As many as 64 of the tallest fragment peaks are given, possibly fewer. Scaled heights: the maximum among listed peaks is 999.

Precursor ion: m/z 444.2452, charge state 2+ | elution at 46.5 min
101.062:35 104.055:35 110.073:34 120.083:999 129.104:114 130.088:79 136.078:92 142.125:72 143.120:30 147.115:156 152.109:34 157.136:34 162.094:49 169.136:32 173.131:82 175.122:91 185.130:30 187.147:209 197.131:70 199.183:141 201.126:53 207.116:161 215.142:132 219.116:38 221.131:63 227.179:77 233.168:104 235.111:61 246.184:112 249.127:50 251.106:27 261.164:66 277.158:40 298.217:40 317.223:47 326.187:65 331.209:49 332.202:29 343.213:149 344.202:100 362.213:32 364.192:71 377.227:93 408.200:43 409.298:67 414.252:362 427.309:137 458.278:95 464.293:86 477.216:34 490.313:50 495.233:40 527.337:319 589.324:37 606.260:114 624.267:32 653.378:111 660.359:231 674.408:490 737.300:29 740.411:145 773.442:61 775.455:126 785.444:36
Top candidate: FSYIMVK
Confidence: confident
Formula: C43H66N8O10S | Monoisotopic mass: 886.4623 Da | Error: +15.3 ppm | Share of listed intensity explained: 35% | Neutral mass: 886.476 Da | Order not fixed by the main ion series: none
Peak assignments: 147.115 y1, 246.184 y2, 377.227 y3, 490.313 y4, 653.378 y5, 740.411 y6, 235.111 b2, 129.104 y1-18, 130.088 y1-17, 207.116 a2, 364.192 int. SYI, 408.200 int. YIM, 495.233 int. SYIM, 104.055 imm(M), 120.083 imm(F), 136.078 imm(Y)
Another precursor seems to contribute: LTFLAPAR (2+), giving 175.122 y1, 215.142 b2, 343.213 y3, 362.213 b3, 414.252 y4, 527.337 y5, 674.408 y6, 775.455 y7

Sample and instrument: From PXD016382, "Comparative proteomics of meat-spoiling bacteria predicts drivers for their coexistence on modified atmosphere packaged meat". Conditions of this sample: material: bacterial cells; medium: meat simulation medium; time: exponential growth phase. Digested with trypsin. Setup: Q Exactive HF-X, HCD.